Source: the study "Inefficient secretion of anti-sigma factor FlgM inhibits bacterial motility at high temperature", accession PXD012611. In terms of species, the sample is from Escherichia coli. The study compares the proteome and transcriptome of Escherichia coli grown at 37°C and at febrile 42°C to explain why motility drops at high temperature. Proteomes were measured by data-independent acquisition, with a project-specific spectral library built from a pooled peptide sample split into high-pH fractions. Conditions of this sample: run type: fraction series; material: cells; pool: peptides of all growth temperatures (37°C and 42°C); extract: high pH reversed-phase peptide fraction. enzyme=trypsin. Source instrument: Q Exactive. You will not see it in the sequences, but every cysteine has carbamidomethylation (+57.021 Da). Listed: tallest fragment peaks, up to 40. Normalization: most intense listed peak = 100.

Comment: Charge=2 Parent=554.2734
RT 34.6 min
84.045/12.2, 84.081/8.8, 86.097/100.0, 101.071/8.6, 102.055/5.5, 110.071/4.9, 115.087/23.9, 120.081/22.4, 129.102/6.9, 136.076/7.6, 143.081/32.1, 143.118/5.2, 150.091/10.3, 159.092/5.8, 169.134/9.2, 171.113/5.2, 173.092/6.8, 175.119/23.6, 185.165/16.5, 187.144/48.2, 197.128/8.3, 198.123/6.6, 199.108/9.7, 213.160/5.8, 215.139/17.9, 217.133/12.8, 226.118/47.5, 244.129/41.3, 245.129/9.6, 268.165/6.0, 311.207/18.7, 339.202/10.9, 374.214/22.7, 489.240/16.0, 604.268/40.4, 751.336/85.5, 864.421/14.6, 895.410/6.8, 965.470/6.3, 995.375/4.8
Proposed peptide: AATLFN[Deamidated]DAQR
Assignment confidence: 99%
Not ruled out: n/a
Modifications: deamidation on N6
Theoretical neutral mass: 1106.5356 Da
Precursor error: -3.1 ppm
Bonds covered: 7 of 9
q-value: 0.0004
Organism: Escherichia coli
Measured neutral mass: 1106.532 Da
Residues whose order the peaks leave open: A8-Q9
Assigned peaks: {"Imm-L/I": 86.10, "y6": 751.34, "internal TL-CO": 187.14, "b3-H2O": 226.12, "b3": 244.13, "y5": 604.27, "b2": 143.08, "a2": 115.09, "y1": 175.12, "y3": 374.21, "Imm-F": 120.08, "internal TL": 215.14, "y4": 489.24, "y7": 864.42, "Imm-Q-NH3": 84.05, "b4-H2O": 339.20, "Imm-Q": 101.07, "internal TL-H2O": 197.13, "internal AT": 173.09, "y8": 965.47}